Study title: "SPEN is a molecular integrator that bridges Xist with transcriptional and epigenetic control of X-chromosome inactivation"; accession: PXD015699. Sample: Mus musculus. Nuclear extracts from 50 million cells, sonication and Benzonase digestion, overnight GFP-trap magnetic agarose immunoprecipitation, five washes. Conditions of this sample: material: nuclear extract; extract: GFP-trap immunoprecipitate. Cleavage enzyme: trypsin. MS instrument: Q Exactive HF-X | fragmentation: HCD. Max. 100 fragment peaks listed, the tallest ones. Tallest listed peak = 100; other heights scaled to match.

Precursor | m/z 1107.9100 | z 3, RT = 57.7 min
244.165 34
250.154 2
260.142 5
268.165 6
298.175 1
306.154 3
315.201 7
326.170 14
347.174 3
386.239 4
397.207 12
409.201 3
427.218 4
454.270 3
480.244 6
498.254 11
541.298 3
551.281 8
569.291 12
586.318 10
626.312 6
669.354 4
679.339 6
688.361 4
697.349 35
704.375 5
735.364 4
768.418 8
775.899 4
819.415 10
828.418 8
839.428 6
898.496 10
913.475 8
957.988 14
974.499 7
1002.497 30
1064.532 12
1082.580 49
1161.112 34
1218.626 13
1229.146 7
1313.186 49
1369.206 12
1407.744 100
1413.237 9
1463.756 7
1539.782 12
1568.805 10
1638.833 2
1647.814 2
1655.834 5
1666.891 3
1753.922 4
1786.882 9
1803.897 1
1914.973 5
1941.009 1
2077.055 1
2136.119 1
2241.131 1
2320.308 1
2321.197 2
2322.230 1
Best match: APVETAQPAHPSPVSVSMKPDLPSPLSSQAAPK - confident
Mods: none
Monoisotopic mass: 3320.7075 Da
Bond coverage: 19 of 32
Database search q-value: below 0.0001
Source protein: Msx2-interacting protein (Spen, Q62504)
Position in protein: 3402-3434
Explained peaks: y2 = 244.165, b3-H2O = 250.154, MK internal = 260.142, b3 = 268.165, y3-NH3 = 298.175, PAH internal = 306.154, y3 = 315.201, PVE internal = 326.170, SMK internal = 347.174, y4 = 386.239, b4 = 397.207, PVET internal = 427.218, b5-H2O = 480.244, b5 = 498.254, a6 = 541.298, b6-H2O = 551.281, b6 = 569.291, PVETAQ internal = 626.312, a7 = 669.354, b7-H2O = 679.339, y7 = 688.361, b7 = 697.349, y14^2 = 704.375, b15^2 = 735.364, y15^2 = 768.418, b16-H2O^2 = 775.899, b17-H2O^2 = 819.415, b17^2 = 828.418, y9 = 898.496, b19^2 = 957.988, a10 = 974.499, b10 = 1002.497, y11 = 1082.580, y24^2 = 1229.146, y26^2 = 1313.186, y14 = 1407.744, b31^2 = 1539.782, b16 = 1568.805, b17 = 1655.834, y16 = 1666.891, y17 = 1753.922, b18 = 1786.882, b19 = 1914.973, y21 = 2136.119